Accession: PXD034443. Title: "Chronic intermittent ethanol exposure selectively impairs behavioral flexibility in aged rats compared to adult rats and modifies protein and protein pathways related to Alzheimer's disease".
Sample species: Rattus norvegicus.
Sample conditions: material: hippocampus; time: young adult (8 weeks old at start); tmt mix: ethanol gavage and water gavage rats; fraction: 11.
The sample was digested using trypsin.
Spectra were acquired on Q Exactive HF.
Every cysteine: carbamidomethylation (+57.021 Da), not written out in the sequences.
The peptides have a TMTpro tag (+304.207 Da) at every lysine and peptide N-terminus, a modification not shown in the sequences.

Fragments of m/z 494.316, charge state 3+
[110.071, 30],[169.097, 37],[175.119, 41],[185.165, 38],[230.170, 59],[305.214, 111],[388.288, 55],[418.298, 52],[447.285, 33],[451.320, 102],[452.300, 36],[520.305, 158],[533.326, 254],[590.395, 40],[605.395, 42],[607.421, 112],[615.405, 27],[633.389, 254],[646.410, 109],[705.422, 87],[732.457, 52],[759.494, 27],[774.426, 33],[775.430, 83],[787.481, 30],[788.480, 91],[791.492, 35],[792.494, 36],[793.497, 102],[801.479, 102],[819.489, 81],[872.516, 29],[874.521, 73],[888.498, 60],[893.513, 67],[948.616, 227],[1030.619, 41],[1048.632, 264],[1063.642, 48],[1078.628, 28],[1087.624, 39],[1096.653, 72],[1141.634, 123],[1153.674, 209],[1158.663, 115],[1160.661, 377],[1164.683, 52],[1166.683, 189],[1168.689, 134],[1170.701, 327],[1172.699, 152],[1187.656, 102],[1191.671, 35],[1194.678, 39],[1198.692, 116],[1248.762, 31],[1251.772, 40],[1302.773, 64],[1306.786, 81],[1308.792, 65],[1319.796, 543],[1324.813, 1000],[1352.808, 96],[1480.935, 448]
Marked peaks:
* 451.32 = y1 +K
* 607.42 = y2 +R
* 948.62 = y5 +LLD
* 1063.64 = y6 +D
* 418.30 = b1 +I
* 533.33 = b2 +D
* 646.41 = b3 +L
* 759.49 = b4 +L
* 874.52 = b5 +D
* 1030.62 = b6 +R
* 590.40 = y2-NH3
* 705.42 = y3-NH3
* 1480.94 = precursor
* 305.21 = whole tag
First choice: IDLLDRK [confident]
Modified residues: only the fixed ones
Monoisotopic mass: 1479.9270 Da
Protein: Tyrosine--tRNA ligase, cytoplasmic (Yars1, Q4KM49)
Taxon: Rattus norvegicus
Order taken from the database: none